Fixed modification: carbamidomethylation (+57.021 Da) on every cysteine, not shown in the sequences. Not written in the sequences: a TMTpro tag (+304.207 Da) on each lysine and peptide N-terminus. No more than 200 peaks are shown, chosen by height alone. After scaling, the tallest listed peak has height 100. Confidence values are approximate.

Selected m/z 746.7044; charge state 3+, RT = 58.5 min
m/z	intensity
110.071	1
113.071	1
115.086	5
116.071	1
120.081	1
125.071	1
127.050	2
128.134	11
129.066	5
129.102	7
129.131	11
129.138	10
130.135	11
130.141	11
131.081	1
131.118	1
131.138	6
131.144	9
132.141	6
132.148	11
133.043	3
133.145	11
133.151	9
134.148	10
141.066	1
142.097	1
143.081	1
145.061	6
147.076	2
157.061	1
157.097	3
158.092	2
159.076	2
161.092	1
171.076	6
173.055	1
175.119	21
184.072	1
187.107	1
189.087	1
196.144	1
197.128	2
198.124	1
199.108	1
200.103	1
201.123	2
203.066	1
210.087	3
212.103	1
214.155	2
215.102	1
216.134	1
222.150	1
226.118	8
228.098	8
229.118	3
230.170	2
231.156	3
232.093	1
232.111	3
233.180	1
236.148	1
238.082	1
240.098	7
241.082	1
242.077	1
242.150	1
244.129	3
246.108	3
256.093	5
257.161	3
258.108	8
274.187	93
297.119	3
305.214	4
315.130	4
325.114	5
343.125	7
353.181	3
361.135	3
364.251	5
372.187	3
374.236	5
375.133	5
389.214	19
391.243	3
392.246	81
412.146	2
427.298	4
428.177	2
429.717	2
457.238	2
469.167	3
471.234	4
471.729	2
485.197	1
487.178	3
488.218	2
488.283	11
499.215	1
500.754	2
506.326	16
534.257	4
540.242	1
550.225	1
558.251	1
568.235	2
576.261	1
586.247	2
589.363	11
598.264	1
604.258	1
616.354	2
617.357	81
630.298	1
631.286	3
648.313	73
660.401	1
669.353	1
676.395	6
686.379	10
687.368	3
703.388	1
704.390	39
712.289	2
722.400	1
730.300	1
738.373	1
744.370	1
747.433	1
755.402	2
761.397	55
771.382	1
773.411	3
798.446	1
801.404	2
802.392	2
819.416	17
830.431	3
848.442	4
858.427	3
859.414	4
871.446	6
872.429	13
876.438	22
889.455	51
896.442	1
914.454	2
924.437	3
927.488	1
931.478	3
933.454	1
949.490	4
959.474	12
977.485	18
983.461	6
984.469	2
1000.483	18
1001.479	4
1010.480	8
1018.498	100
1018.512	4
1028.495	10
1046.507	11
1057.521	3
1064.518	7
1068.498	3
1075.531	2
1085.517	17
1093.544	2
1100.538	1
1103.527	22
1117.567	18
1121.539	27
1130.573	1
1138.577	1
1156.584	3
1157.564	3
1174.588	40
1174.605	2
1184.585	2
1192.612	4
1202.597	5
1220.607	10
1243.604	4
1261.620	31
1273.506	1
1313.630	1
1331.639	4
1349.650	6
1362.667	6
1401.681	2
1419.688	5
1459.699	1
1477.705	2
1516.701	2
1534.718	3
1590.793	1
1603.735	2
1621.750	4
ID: SPQSN(deam)GTSGVEQICVDVR
Est. probability: 99%
Precursor mass error: -0.2 ppm
Matched intensity: 85%
Bond coverage: 16 of 17
Protein's organism: Rattus norvegicus
Neutral mass: 2237.091 Da
Fragment annotation:
ion	m/z
y1	175.119
y2	274.187
y3	389.214
y4	488.283
y5	648.313
y6	761.397
y7	889.455
y8	1018.498
y9	1117.567
y10	1174.588
y11	1261.620
y12	1362.667
y13	1419.688
y14	1534.718
y15	1621.750
b1	392.246
b3	617.357
b4	704.390
b5	819.416
b6	876.438
b7	977.485
b8	1064.518
b9	1121.539
b10	1220.607
b11	1349.650
b12	1477.705
b13	1590.793
y1-17	158.092
y2-17	257.161
y3-17	372.187
y5-18	630.298
y5-17	631.286
y6-17	744.370
y7-18	871.446
y7-17	872.429
y8-18	1000.483
y9-17	1100.538
y10-18	1156.584
y10-17	1157.564
y11-18	1243.604
y13-18	1401.681
y14-18	1516.701
y15-18	1603.735
b4-18	686.379
b4-17	687.368
b5-18	801.404
b5-17	802.392
b6-18	858.427
b6-17	859.414
b7-18	959.474
b8-18	1046.507
b9-18	1103.527
b10-18	1202.597
b11-18	1331.639
b12-18	1459.699
a1	364.251
a3	589.363
a4	676.395
a6	848.442
a7	949.490
a9	1093.544
a10	1192.612
internal SG-18	127.050
internal GV-28	129.102
internal GT-28	131.081
internal GT-18	141.066
internal SG	145.061
internal GV	157.097
internal GT	159.076
internal TS-28	161.092
internal TS-18	171.076
internal N(deam)G	173.055
internal VD-28	187.107
internal TS	189.087
internal PQ-28	198.124
internal VE-28	201.123
internal SN(deam)	203.066
internal QI-28	214.155
internal VD	215.102
internal PQ	226.118
internal GTS-18	228.098
internal VE	229.118
internal EQ-18	240.098
internal QI	242.150
internal SGV	244.129
internal GTS	246.108
internal EQ	258.108
internal SN(deam)GT	361.135
internal CVD	375.133
internal PQSN(deam)	428.177
internal PQSN(deam)G	485.197
internal ICVD	488.218
internal PQSN(deam)GT	586.247
imm C(cam)	133.043
tag ion	305.214
reporter	128.134
reporter	129.131
reporter	129.138
reporter	130.135
reporter	130.141
reporter	131.138
reporter	131.144
reporter	132.141
reporter	132.148
reporter	133.145
reporter	133.151
reporter	134.148
y8-18 13C	1001.479

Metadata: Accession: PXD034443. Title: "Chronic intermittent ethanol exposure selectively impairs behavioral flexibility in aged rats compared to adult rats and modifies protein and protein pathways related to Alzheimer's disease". Organism(s): Rattus norvegicus. Recorded for this sample: material: hippocampus; time: aged (70 weeks old at start); tmt mix: ethanol gavage and water gavage rats; fraction: 11. Digestion was done with trypsin. The data come from Q Exactive HF.